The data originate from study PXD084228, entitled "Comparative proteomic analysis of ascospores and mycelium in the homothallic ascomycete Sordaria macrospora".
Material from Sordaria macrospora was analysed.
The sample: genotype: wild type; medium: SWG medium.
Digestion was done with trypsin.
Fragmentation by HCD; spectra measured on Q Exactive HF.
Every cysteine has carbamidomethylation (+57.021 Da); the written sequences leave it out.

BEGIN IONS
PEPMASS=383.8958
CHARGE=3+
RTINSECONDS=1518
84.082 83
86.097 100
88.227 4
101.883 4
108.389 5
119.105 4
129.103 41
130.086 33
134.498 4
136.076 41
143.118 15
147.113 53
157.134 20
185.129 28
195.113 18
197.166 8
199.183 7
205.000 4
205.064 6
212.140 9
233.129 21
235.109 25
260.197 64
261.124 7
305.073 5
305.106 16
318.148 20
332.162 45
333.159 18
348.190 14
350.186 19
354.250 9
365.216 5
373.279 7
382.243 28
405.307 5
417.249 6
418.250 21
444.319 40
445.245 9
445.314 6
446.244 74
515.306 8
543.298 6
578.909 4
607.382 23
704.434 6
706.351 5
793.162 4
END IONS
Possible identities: {"KM(ox)GIPYAIIK": "near certain"}
Mods: oxidation on M2 | Chemical formula: C54H92N12O13S | Explained intensity: 84% | Cleavages seen: 7 of 9 | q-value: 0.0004 | Source protein: 60S ribosomal protein L8 (SMACR_03419, A0A8S8ZCL8) | Protein positions: 175-184 | Precursor neutral mass: 1148.666 Da
Labelled peaks: 147.11 (y1); 260.20 (y2); 373.28 (y3); 444.32 (y4); 607.38 (y5); 704.43 (y6); 333.16 (b3); 446.24 (b4); 543.30 (b5); 129.10 (y1-H2O); 130.09 (y1-NH3); 212.14 (b2-CH4SO); 382.24 (b4-CH4SO); 418.25 (a4); 157.13 (internal AI-CO); 185.13 (internal AI); 205.06 (internal M(ox)G); 233.13 (internal PY-CO); 235.11 (internal YA); 261.12 (internal PY); 318.15 (internal M(ox)GI); 332.16 (internal PYA); 348.19 (internal YAI); 445.25 (internal IPYA); 84.08 (K-NH3 immonium); 86.10 (L/I immonium); 136.08 (Y immonium)